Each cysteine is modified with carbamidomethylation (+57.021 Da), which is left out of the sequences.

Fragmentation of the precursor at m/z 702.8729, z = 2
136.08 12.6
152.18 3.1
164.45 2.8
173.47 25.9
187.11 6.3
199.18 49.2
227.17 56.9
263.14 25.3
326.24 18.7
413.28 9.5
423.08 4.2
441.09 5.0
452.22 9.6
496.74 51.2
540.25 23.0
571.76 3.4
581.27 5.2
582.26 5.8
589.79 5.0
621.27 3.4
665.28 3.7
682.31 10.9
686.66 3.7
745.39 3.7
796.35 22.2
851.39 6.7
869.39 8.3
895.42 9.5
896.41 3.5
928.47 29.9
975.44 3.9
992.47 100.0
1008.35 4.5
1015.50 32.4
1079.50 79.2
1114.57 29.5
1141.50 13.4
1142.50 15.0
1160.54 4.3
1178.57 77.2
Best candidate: IIVSPVNTESAM(+15.99)K (99%)
PTMs: oxidation on M12
Explained intensity: 80%
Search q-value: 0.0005
Measured neutral mass: 1403.731 Da
Residues whose order the peaks leave open: T8-E9, S10-K13
Explained peaks: 452.22 (y4), 682.31 (y6 +TE), 796.35 (y7 +N), 895.42 (y8 +V), 992.47 (y9 +P), 496.74 (y9^2), 1079.50 (y10 +S), 540.25 (y10^2), 1178.57 (y11 +V), 589.79 (y11^2), 227.17 (b2 +II), 326.24 (b3 +V), 413.28 (b4 +S), 665.28 (y6-NH3), 928.47 (y9-CH4SO), 975.44 (y9-NH3), 1015.50 (y10-CH4SO), 1114.57 (y11-CH4SO), 581.27 (y11-NH3^2), 199.18 (a2), 187.11 (internal VS)

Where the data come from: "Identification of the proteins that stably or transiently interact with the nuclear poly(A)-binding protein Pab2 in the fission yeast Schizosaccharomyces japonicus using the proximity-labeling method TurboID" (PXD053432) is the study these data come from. The sample was prepared from Schizosaccharomyces japonicus. Conditions of this sample: material: vegetative cells; genotype: parental strain (untagged); treatment: no bait (parental control); extract: streptavidin enrichment of biotinylated proteins. The proteins underwent trypsin digestion. Peptides were fragmented with HCD and the spectra were recorded on Orbitrap Fusion.